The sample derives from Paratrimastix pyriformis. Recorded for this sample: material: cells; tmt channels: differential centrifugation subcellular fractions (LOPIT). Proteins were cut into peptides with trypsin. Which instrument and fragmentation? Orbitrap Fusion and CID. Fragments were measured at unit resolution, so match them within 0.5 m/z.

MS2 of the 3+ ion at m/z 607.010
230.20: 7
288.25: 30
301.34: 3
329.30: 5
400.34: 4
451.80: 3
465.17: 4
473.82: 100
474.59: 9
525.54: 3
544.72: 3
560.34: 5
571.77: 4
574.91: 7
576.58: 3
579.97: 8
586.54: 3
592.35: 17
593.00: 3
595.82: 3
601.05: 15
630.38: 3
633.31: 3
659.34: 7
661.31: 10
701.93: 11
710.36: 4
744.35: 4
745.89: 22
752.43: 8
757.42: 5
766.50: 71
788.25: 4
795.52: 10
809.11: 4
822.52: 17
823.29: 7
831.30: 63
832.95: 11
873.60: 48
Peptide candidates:
  [+229.1629]-VAC[+57.0215]TPDTAK[+229.1629]ELR (0.99)
Mods: a TMT 6/10/11-plex tag on the N-terminus, carbamidomethylation on C3 and a TMT 6/10/11-plex tag on K9
Chemical formula: C72[13C]8H137N19[15N]2O24S
Monoisotopic mass: 1818.0075 Da
Backbone bonds with an ion: 6 of 11
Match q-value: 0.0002
Source protein: NAD(P) transhydrogenase, mitochondrial (PAPYR_8461, B0F474)
Location: 550-561
Species: Paratrimastix pyriformis
Observed mass: 1818.008 Da
Assignments: 288.25 y2, 473.82 y6++, 579.97 y8++, 630.38 y9++, 710.36 y10++, 745.89 y11++, 329.30 b1, 400.34 b2, 560.34 b3, 661.31 b4, 873.60 b6, 766.50 b10++, 301.34 a1, 601.05 precursor-H2O+++